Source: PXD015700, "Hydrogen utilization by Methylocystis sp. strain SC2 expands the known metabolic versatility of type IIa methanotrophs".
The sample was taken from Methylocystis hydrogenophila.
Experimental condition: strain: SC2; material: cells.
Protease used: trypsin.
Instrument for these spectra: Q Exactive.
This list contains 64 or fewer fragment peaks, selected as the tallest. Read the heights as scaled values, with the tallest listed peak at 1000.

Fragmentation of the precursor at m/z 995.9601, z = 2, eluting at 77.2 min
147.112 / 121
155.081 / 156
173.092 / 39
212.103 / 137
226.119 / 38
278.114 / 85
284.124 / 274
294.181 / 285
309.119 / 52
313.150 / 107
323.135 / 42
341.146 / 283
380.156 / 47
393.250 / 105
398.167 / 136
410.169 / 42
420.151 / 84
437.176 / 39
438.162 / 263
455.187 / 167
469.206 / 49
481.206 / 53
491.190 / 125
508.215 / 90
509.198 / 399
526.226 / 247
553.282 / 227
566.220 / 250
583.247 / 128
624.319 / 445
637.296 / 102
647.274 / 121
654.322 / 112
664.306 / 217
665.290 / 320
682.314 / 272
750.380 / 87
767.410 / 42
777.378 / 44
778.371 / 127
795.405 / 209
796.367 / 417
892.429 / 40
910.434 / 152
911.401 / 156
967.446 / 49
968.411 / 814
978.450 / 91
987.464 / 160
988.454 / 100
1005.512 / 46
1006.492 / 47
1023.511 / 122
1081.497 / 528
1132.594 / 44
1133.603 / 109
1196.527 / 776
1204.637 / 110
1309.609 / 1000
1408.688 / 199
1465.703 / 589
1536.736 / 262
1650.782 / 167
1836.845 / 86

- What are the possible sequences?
  GPGENAGVIDIGDGDAC(cam)VFK (99%)

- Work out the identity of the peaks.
  147.112  y1
155.081  b2
212.103  b3
284.124  int PGE
294.181  y2
313.150  a4
323.135  b4-H2O
341.146  b4
393.250  y3
398.167  int PGEN
437.176  b5-H2O
438.162  b5-NH3
455.187  b5
469.206  int PGENA
508.215  b6-H2O
509.198  b6-NH3
526.226  b6
553.282  y4
566.220  b7-NH3
583.247  b7
624.319  y5
654.322  a8
664.306  b8-H2O
665.290  b8-NH3
682.314  b8
778.371  b9-NH3
795.405  b9
796.367  y7
910.434  b10
911.401  y8
967.446  y19++
968.411  y9
1006.492  b11-NH3
1023.511  b11
1081.497  y10
1196.527  y11
1309.609  y12
1408.688  y13
1465.703  y14
1536.736  y15
1650.782  y16
1836.845  y18